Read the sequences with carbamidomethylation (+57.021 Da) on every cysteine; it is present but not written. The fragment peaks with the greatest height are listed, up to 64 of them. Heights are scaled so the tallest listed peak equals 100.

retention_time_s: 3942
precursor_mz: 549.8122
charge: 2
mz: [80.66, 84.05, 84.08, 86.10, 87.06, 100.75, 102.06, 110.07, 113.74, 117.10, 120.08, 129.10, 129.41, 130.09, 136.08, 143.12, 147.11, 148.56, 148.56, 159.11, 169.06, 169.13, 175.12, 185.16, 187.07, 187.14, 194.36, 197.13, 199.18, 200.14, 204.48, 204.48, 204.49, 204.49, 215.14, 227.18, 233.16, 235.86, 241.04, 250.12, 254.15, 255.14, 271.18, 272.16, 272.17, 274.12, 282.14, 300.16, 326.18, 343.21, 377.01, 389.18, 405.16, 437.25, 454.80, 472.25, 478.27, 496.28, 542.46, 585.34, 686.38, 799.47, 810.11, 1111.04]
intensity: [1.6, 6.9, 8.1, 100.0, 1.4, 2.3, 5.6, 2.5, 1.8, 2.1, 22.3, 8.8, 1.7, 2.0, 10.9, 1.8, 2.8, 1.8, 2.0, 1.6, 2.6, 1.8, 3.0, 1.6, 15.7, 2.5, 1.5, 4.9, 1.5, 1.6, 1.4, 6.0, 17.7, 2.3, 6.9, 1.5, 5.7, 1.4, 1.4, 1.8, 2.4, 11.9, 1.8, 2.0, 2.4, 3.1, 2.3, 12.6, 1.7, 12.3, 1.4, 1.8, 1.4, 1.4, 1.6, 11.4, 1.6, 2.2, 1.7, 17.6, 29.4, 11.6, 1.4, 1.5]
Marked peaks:
84.05 immonium E-H2O
86.10 immonium L/I
102.06 a1
169.06 b2-H2O
175.12 y1
187.07 b2
187.14 internal LT-CO
197.13 internal LT-H2O
199.18 internal LL-CO
215.14 internal LT
227.18 internal LL
255.14 y2-NH3
272.16 a3
272.17 y2
282.14 b3-H2O
300.16 b3
326.18 y3-NH3
343.21 y3
472.25 y4
496.28 b5-H2O
585.34 y5
686.38 y6
799.47 y7
Proposed peptides:
1. EGLLTIEAPR: 99%
PTMs: none
Molecular formula: C48H83N13O16
Precursor error: +1.6 ppm
Bonds covered: 8 of 9
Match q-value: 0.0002
Neutral mass: 1097.610 Da
Stretches of unproven order: E1-G2

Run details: The digest was prepared with trypsin. Instrument of acquisition: Q Exactive.